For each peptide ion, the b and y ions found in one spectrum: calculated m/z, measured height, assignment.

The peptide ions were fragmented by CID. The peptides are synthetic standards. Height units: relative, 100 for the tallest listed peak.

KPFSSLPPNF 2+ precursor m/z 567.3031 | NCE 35
166.086 1 y1
226.155 3 b2
274.147 1 b5(2+)
280.129 1 y2
373.223 2 b3
377.182 11 y3
379.216 2 b7(2+)
427.742 5 b8(2+)
460.255 1 b4
474.235 100 y4
484.764 24 b9(2+)
547.287 3 b5
587.319 1 y5
660.372 94 b6
674.351 1 y6
757.424 13 b7
761.383 1 y7
854.477 1 b8
908.451 3 y8
968.520 9 b9
1005.504 1 y9

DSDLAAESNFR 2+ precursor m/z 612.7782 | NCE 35
175.119 1 y1
203.066 1 b2
318.093 21 b3
322.187 12 y2
326.656 1 y5(2+)
362.175 1 y6(2+)
397.693 1 y7(2+)
431.177 23 b4
436.230 18 y3
454.235 1 y8(2+)
502.214 62 b5
511.749 6 y9(2+)
523.262 47 y4
555.265 8 y10(2+)
573.251 34 b6
652.305 51 y5
702.294 31 b7
723.342 100 y6
789.326 13 b8
794.379 73 y7
903.369 6 b9
907.463 8 y8
1022.490 3 y9
1050.438 5 b10

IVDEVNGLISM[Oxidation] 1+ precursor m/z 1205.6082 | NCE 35
366.169 2 y3
457.229 3 b4
479.253 2 y4
536.275 4 y5
556.298 4 b5
650.318 17 y6
670.341 9 b6
727.362 11 b7
749.386 7 y7
840.446 64 b8
878.429 3 y8
953.530 100 b9
993.456 6 y9
1040.562 21 b10
1092.524 1 y10